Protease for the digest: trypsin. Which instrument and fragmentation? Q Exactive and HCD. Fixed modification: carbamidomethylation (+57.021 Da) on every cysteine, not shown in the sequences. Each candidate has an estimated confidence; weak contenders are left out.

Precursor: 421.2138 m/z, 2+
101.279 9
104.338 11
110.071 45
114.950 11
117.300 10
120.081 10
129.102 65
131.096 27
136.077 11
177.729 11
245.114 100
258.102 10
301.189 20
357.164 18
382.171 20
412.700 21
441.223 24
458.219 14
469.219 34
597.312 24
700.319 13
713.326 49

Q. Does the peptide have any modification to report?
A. Nope.

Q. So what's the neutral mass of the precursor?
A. The expression (m/z − 1.00728) × 2 evaluates to 840.413 Da.

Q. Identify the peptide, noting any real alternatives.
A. KPSFHPE
Confidence: 0.90
Close rivals: -

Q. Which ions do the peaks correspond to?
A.
y2	245.114
y6	713.326
Imm-H	110.071
internal-PSFH	469.219
b5	597.312
p-NH3++	412.700
y3	382.171
y6++	357.164
Imm-F	120.081

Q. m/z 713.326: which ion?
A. Ion: y6. m/z: 713.326. Corresponds to the last 6 residues (PSFHPE), charge 1+.

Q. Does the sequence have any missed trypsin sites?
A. No site was missed.

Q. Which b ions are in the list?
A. b5.